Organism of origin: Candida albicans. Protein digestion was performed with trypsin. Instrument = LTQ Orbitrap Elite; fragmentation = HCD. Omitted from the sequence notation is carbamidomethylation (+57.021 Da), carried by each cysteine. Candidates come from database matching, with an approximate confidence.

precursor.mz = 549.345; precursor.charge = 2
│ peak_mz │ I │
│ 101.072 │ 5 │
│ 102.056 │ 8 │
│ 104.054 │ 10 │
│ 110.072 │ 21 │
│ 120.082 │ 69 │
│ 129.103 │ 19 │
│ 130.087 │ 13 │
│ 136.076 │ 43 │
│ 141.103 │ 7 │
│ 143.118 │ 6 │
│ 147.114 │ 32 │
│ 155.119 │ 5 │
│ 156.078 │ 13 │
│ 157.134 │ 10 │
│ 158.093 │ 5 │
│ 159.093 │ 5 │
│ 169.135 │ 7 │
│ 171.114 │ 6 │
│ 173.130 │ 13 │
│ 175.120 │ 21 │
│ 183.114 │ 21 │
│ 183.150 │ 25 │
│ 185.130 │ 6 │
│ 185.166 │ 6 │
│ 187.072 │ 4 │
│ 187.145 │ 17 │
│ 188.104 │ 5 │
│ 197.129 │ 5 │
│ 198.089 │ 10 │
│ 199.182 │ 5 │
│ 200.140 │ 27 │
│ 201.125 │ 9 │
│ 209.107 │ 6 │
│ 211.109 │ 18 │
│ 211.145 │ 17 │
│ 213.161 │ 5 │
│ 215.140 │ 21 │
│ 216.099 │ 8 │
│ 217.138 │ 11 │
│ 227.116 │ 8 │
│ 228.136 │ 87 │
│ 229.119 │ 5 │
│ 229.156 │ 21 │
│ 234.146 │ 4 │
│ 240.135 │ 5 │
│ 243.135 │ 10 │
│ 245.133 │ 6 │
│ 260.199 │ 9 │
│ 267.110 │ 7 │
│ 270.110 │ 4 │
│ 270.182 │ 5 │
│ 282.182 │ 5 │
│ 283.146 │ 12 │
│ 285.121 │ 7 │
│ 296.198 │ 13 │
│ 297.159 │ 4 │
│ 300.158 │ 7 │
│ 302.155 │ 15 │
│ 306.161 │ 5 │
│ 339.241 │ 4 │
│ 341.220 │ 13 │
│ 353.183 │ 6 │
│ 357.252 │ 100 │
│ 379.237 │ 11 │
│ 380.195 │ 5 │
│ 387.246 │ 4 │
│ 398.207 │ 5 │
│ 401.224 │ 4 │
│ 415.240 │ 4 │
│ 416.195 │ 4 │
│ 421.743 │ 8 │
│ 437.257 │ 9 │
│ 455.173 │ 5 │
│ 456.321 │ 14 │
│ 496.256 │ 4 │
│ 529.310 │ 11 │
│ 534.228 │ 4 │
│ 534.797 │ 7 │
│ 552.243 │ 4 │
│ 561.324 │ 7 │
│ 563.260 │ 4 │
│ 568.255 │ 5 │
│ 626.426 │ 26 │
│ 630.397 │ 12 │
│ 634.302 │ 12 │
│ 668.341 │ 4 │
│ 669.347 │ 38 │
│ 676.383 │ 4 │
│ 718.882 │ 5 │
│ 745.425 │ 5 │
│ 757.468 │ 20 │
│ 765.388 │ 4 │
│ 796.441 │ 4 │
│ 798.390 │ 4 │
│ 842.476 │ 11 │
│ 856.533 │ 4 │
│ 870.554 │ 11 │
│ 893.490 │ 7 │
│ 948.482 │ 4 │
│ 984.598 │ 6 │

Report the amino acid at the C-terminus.
Lysine, written K.

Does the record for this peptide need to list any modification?
Modifications to report: none.

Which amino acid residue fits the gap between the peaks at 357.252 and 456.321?
That is a gap of 99.069, so it matches valine (V) (residue mass 99.068).

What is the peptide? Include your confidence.
INLMGIVPIK
Estimated probability: 99%

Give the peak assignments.
M immonium 104.05, y1-H2O 129.10, y1-NH3 130.09, y1 147.11, a2 200.14, b2-NH3 211.11, b2 228.14, y2 260.20, int(GIV) 270.18, int(LMG) 302.16, y3-H2O 339.24, b3 341.22, y3 357.25, y7(2+) 379.24, int(MGIV) 401.22, int(LMGI) 415.24, y4 456.32, y6 626.43, y7 757.47, y8 870.55, y9 984.60

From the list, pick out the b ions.
b2 and b3.

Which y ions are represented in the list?
y1, y2, y3, y4, y6, y7, y8 and y9.

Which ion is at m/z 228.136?
Peak at m/z 228.136, assigned b2: the first 2 residues (IN), charge 1+.